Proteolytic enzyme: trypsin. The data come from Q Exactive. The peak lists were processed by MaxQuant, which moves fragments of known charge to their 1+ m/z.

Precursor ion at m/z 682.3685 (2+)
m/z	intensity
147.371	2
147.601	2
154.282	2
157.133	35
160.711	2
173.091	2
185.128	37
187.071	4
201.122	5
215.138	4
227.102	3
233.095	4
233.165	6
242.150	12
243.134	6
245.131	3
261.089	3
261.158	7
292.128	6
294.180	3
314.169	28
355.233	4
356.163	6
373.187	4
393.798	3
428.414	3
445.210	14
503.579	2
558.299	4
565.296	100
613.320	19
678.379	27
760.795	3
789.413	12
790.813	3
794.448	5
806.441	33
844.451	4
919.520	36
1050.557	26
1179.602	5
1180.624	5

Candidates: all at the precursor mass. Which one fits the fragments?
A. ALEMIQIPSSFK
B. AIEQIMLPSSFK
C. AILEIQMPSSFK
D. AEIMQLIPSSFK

Candidate A.

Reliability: 99%
Peak identities: 565.30 y5 | 185.13 b2 | 919.52 y8 | 157.13 a2 | 806.44 y7 | 314.17 b3 | 678.38 y6 | 1050.56 y9 | 445.21 b4 | 789.41 y7-NH3 | 242.15 internal IQ | 243.13 internal LE | 1179.60 y10 | 233.10 internal EM-CO | 373.19 internal MIQ | 558.30 b5 | 215.14 internal LE-CO | 355.23 internal IQI | 261.09 internal EM | 294.18 y2 | 245.13 internal MI